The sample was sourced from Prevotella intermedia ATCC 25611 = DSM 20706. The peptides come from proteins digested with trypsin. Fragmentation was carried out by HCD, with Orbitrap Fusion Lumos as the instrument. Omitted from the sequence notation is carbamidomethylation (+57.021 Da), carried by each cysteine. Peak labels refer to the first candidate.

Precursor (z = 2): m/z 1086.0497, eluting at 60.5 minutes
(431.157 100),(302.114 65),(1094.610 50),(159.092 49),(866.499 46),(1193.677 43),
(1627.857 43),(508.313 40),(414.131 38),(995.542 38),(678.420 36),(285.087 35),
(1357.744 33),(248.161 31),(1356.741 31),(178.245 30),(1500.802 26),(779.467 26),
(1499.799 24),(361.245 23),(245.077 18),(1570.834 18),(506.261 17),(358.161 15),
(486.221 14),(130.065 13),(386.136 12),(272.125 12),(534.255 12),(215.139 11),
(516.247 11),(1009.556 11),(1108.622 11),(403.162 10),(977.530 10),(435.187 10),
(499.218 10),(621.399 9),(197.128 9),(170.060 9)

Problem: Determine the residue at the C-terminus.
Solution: That is lysine (K).

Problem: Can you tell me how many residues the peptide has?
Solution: Residue count: 19.

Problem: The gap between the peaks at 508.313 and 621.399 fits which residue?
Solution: Gap 113.086: leucine or isoleucine (L/I), residue mass 113.084.

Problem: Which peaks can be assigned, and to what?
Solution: imm(W) at 159.092; internal LT-H2O at 197.128; internal LT at 215.139; internal DE at 245.077; y2 at 248.161; internal GAE[Methyl] at 272.125; b2 at 302.114; internal DEI at 358.161; y3 at 361.245; a3 at 403.162; b3 at 431.157; internal GAE[Methyl]Y at 435.187; y4 at 508.313; y5 at 621.399; y6 at 678.420; y7 at 779.467; y8 at 866.499; y9-H2O at 977.530; y9 at 995.542; y10 at 1094.610; y11 at 1193.677; y12 at 1356.741; y12 isotope at 1357.744; y13 at 1499.799; y13 isotope at 1500.802; y14 at 1570.834; y15 at 1627.857

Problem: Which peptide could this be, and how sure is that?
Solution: WDEIGAE[Methyl]YVVESTGLFLTK
Estimated confidence: 0.90
Competing matches: none close

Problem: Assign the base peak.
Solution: Peak at m/z 431.157, assigned b3: the first 3 residues (WDE), charge 1+.

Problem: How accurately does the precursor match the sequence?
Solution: The m/z should be 1086.0490 in theory, so the error is +0.7 ppm.

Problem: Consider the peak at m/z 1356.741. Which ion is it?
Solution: The identity of the m/z 1356.741 peak is y12: the last 12 residues (YVVESTGLFLTK), charge 1+.